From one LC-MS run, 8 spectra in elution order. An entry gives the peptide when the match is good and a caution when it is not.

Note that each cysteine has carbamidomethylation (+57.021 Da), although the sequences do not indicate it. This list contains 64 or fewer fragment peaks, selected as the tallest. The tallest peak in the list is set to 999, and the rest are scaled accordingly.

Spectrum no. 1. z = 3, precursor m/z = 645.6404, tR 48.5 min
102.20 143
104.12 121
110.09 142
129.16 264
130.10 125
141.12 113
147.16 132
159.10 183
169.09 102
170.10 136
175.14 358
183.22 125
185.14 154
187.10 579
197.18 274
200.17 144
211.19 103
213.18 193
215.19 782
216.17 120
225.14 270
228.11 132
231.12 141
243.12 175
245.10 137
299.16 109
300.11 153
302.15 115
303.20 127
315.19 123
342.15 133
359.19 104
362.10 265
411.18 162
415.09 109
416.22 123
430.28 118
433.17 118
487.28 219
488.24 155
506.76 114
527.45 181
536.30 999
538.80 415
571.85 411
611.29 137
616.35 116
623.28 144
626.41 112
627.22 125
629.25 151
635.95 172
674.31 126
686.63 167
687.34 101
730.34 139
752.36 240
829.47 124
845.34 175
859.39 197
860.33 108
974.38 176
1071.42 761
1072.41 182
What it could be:
- TEMEAASTVRDQAQNQR, probability 15%
- KDGGDDVDATHGM[+15.9949]LIFAR as its M+1 isotope, probability 10%
- something else, probability 75%
Matched peaks, assuming the first:
175.14,y1 +R
303.20,y2 +Q
616.35,y5 +AQN
859.39,y7 +DQ
430.28,y7^2+
231.12,b2 +TE
362.10,b3 +M
411.18,b8^2+
538.80,b10^2+ +VR
104.12,imm M
860.33,y7 iso1

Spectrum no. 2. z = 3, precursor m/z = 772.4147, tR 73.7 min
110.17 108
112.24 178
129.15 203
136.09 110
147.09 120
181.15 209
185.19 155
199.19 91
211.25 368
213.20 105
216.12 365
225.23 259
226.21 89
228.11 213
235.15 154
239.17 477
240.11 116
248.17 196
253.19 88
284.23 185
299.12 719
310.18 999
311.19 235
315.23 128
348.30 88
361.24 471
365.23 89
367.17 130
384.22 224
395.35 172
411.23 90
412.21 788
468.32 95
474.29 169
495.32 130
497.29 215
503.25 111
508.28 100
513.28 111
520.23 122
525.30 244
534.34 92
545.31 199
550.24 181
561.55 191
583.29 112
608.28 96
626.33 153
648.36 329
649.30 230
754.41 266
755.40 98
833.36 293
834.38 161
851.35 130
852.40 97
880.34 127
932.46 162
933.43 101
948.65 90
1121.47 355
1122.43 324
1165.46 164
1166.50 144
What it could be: no reliable match

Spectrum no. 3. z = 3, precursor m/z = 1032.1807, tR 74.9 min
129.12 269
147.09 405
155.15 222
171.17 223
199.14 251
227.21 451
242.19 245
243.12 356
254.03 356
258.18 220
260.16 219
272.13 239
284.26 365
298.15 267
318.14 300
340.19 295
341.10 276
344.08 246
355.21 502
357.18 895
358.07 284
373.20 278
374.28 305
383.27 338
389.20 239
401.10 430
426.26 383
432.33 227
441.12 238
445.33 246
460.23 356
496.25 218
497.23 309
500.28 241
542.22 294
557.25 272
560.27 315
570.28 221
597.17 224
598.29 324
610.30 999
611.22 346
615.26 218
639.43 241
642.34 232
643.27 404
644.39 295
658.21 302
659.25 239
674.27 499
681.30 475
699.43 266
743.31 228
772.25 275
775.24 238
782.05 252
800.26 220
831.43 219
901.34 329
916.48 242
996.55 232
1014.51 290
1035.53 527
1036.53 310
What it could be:
- ESGPAQETSAANAGQISPGYAAPWAAPGVPLK as its M+1 isotope, probability 85%
- something else, probability 15%
Matched peaks:
147.09,y1 +K
260.16,y2 +L
357.18,y3 +P
610.30,y6 +PGV
681.30,y7 +A
1035.53,y10 +PWA
570.28,b6
800.26,b8 +ET
242.19,y2-18
340.19,y3-17
496.25,y5-17
542.22,a6
772.25,a8
699.43,y14^2+ or b7
358.07,y3 iso1
611.22,y6 iso1
1036.53,y10 iso1

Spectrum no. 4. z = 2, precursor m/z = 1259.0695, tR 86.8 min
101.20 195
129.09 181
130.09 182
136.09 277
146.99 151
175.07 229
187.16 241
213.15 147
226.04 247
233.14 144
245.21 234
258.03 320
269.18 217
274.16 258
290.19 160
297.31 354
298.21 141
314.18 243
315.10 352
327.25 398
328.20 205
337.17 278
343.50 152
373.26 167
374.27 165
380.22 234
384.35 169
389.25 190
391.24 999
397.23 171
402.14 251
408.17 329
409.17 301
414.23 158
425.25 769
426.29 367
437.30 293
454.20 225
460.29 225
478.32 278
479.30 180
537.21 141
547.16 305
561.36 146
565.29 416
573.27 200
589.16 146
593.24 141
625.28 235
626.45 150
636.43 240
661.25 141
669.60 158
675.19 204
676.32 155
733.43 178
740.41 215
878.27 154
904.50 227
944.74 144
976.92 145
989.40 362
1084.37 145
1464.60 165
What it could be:
- YSGEQPAGAQPFSLDDLDFSPM[+15.9949]K as its M+1 isotope, probability 90%
Matched peaks:
146.99,y1 +K
391.24,y3 +PM[+15.9949]
478.32,y4 +S
625.28,y5 +F
740.41,y6 +D
437.30,b4
565.29,b5 +Q
733.43,b7 +PA
989.40,b10 +GAQ
129.09,y1-18
130.09,y1-17
373.26,y3-18
460.29,y4-18
233.14,b2-18
290.19,b3-18
547.16,b5-18
537.21,a5

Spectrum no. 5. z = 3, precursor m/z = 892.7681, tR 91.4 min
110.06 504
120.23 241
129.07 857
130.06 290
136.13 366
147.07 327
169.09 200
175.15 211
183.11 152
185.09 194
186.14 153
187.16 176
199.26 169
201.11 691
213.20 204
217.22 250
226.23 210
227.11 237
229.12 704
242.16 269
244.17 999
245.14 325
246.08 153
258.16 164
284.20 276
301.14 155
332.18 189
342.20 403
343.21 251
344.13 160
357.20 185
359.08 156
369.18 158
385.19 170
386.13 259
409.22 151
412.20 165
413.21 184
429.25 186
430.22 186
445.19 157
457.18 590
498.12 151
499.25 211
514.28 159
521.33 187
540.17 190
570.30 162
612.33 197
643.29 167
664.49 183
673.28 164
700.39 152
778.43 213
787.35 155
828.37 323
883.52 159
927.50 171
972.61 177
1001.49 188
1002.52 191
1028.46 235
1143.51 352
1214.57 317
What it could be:
- WPVVDGKETQWRYSEGHDPYVK, probability 80%
- something else, probability 20%
Matched peaks:
147.07,y1 +K
409.22,y3 +YV
284.20,b2 +WP
1028.46,b17^2+
129.07,y1-18
229.12,y2-17
927.50,y8-17
883.52,y14^2+ or a8
110.06,imm H
136.13,imm Y

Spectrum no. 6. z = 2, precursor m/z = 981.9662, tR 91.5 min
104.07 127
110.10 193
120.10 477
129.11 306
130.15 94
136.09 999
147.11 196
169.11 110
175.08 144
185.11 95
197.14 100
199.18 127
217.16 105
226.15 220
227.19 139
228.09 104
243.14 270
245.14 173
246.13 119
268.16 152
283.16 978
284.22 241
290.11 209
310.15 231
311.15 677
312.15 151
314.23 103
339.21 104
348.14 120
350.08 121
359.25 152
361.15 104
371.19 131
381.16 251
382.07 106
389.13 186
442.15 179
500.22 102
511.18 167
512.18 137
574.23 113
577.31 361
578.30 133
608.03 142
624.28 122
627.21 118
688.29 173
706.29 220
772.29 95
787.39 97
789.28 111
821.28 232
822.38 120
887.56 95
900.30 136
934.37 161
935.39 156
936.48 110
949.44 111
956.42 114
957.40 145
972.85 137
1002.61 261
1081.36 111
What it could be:
- SAMVLEDM[+15.9949]IGQ[+0.9840]FLYNSK, probability 60%
- SAMVLEDM[+15.9949]IGQFLYNSK as its M+1 isotope, probability 25%
- something else, probability 15%
Matched peaks, assuming the first:
147.11,y1 +K
348.14,y3 +NS
511.18,y4 +Y
624.28,y5 +L
900.30,y7 +Q[+0.9840]F
957.40,y8 +G
290.11,b3 +SAM
389.13,b4 +V
129.11,y1-18
217.16,y2-17
371.19,b4-18
361.15,a4
972.85,prec-18^2+
104.07,imm M
120.10,imm F
136.09,imm Y

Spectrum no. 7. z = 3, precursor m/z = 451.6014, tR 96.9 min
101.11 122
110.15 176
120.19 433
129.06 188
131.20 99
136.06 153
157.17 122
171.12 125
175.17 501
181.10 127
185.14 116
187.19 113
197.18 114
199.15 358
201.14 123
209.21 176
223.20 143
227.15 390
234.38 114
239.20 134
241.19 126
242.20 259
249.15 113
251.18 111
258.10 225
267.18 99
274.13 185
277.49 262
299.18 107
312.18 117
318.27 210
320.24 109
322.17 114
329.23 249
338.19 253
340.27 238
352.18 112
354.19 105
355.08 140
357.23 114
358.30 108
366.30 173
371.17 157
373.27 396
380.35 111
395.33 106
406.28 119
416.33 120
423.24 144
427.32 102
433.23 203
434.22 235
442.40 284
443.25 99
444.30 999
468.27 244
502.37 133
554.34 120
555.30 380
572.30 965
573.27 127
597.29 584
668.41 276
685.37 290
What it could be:
- [+42.0106]-ALLQEALQAVVR, probability 85%
- something else, probability 15%
Matched peaks:
175.17,y1 +R
274.13,y2 +V
373.27,y3 +V
444.30,y4 +A
572.30,y5 +Q
685.37,y6 +L
227.15,b2 +[+42.0106]-AL
340.27,b3 +L
468.27,b4 +Q
597.29,b5 +E
668.41,b6 +A
427.32,y4-17
554.34,y5-18
199.15,a2
573.27,y5 iso1

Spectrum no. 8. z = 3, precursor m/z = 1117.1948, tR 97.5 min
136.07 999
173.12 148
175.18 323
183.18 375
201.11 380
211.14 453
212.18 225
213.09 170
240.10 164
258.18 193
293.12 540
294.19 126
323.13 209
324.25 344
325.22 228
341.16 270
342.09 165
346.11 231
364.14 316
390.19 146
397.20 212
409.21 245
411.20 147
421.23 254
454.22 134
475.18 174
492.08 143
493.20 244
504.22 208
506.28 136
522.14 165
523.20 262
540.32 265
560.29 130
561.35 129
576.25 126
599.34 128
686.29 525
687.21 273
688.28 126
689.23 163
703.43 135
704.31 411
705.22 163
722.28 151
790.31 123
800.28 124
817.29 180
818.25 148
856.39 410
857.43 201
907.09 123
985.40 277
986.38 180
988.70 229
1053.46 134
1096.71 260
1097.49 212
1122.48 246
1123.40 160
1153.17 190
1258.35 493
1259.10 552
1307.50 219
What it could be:
- EAYEQTLPLLSEYSTW[+31.9898]VGQHEGLYNAYR, probability 85%
- something else, probability 15%
Matched peaks:
175.18,y1 +R
409.21,y3 +AY
523.20,y4 +N
686.29,y5 +Y
856.39,y7 +GL
985.40,y8 +E
1122.48,y9 +H
1307.50,y11 +GQ
576.25,y14^3+ +TW[+31.9898]V
907.09,y15^2+ +S
988.70,y16^2+ +Y
1053.46,y17^2+ +E
1096.71,y18^2+ +S
1153.17,y19^2+ +L
1258.35,y21^2+ +PL
201.11,b2 +EA
364.14,b3 +Y
493.20,b4 +E
722.28,b6 +QT
346.11,b3-18
475.18,b4-18
817.29,b7-18
173.12,a2
704.31,b6-18 or y12^2+
136.07,imm Y
687.21,y5 iso1
857.43,y7 iso1
986.38,y8 iso1
1123.40,y9 iso1

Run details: Sample origin: Salmonella phage SPN3US. Sample conditions: material: cells; medium: M9CA medium with glucose. Proteolysis: trypsin. Instrument used: Orbitrap Fusion Lumos. Low-resolution MS/MS; allow 0.5 m/z on fragment masses.